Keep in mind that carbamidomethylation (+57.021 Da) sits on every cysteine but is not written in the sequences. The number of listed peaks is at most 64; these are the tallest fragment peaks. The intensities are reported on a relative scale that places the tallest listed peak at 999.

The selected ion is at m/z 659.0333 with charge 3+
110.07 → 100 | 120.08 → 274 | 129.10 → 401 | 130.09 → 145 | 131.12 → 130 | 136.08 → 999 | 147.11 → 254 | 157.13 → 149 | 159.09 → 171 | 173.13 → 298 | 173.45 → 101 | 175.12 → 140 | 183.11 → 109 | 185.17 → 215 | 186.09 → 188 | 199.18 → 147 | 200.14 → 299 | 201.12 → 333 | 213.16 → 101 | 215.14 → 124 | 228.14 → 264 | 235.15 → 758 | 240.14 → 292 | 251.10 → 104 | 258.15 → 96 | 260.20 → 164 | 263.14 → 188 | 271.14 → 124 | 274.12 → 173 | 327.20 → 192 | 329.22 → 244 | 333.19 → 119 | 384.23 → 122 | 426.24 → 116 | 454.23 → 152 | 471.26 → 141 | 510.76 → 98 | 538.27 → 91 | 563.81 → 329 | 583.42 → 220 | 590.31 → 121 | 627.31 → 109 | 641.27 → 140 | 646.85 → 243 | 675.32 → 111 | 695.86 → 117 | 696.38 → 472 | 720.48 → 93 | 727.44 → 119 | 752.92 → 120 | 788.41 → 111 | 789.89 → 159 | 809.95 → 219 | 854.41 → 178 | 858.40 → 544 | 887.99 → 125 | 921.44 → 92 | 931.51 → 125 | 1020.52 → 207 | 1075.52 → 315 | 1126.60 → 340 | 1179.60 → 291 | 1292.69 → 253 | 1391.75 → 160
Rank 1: LSGVNIVIDDNDHPLIIK, 99%
Modified residues: none | Molecular formula: C88H147N23O28 | Precursor error: -0.3 ppm | Matched intensity: 40% | Neutral mass: 1974.078 Da | Residues the ladder does not order: D9-D12, P14-I16
Peak annotations:
110.07 → 100 (immonium H) | 120.08 → 274 (?) | 129.10 → 401 (y1-H2O) | 130.09 → 145 (y1-NH3) | 131.12 → 130 (?) | 136.08 → 999 (?) | 147.11 → 254 (y1) | 157.13 → 149 (?) | 159.09 → 171 (?) | 173.13 → 298 (a2) | 173.45 → 101 (?) | 175.12 → 140 (?) | 183.11 → 109 (b2-H2O) | 185.17 → 215 (?) | 186.09 → 188 (?) | 199.18 → 147 (?) | 200.14 → 299 (?) | 201.12 → 333 (b2) | 213.16 → 101 (?) | 215.14 → 124 (?) | 228.14 → 264 (?) | 235.15 → 758 (?) | 240.14 → 292 (b3-H2O) | 251.10 → 104 (?) | 258.15 → 96 (b3) | 260.20 → 164 (y2) | 263.14 → 188 (?) | 271.14 → 124 (internal GVN) | 274.12 → 173 (?) | 327.20 → 192 (internal VNI) | 329.22 → 244 (?) | 333.19 → 119 (?) | 384.23 → 122 (internal GVNI) | 426.24 → 116 (?) | 454.23 → 152 (b5-NH3) | 471.26 → 141 (b5) | 510.76 → 98 (?) | 538.27 → 91 (?) | 563.81 → 329 (?) | 583.42 → 220 (y5) | 590.31 → 121 (y10^2) | 627.31 → 109 (?) | 641.27 → 140 (?) | 646.85 → 243 (y11^2) | 675.32 → 111 (?) | 695.86 → 117 (?) | 696.38 → 472 (y12^2) | 720.48 → 93 (y6) | 727.44 → 119 (?) | 752.92 → 120 (y13^2) | 788.41 → 111 (?) | 789.89 → 159 (?) | 809.95 → 219 (y14^2) | 854.41 → 178 (?) | 858.40 → 544 (?) | 887.99 → 125 (y16^2) | 921.44 → 92 (?) | 931.51 → 125 (y17^2) | 1020.52 → 207 (?) | 1075.52 → 315 (?) | 1126.60 → 340 (?) | 1179.60 → 291 (y10) | 1292.69 → 253 (y11) | 1391.75 → 160 (y12)

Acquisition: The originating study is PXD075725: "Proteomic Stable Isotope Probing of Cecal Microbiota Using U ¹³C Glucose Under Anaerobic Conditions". The protease here was trypsin. MS/MS on Orbitrap Fusion Lumos, fragmentation by HCD.